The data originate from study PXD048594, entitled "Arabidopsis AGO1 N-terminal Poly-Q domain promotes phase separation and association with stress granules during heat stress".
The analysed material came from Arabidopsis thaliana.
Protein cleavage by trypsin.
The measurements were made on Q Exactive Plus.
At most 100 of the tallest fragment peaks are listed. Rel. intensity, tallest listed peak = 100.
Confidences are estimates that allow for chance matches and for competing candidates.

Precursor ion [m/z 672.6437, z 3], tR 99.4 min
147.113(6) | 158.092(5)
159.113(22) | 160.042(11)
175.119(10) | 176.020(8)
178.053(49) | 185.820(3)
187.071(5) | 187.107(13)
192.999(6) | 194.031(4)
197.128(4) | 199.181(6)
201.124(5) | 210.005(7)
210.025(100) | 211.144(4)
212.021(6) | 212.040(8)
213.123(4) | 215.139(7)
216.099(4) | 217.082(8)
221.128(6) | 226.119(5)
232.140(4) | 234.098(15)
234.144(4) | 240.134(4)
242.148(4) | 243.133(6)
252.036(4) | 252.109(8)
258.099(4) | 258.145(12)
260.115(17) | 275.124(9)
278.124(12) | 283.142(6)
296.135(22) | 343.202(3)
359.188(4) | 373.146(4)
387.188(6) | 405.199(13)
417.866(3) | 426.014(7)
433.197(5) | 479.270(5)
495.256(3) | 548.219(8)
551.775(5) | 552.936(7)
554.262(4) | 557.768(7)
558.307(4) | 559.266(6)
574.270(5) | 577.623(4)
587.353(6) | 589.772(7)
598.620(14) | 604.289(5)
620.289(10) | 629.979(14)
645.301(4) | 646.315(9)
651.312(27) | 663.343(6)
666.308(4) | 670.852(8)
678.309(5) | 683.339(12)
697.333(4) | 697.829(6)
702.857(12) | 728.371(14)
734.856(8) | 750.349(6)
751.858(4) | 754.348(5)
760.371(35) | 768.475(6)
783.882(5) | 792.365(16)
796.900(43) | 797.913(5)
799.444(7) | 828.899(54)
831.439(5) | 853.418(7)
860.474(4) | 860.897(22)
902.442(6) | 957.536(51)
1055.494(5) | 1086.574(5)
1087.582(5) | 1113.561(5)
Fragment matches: y1 = 175.12; y2 = 232.14; y11++ = 678.31; y12++ = 734.86; y13++ = 792.37; y14++ = 860.90; y14+++ = 574.27; b3 = 296.14; b4 = 433.20; b5 = 548.22; b10++ = 551.78; b12++ = 697.33; y1-NH3 = 158.09; y5-CH4SO = 559.27; y11-CH4SO++ = 646.32; y12-CH4SO++ = 702.86; y13-CH4SO++ = 760.37; y14-CH4SO++ = 828.90; b3-H2O = 278.12; a4 = 405.20; parent-CH4SO+++ = 651.31; b12++ 13C = 697.83
Rank 1: GTHHDIIGRDQYPM(ox)M(ox)GR (0.90)
Elemental formula: C83H130N28O27S2
Theoretical neutral mass: 2014.9102 Da
Cleavages seen: 8 of 16
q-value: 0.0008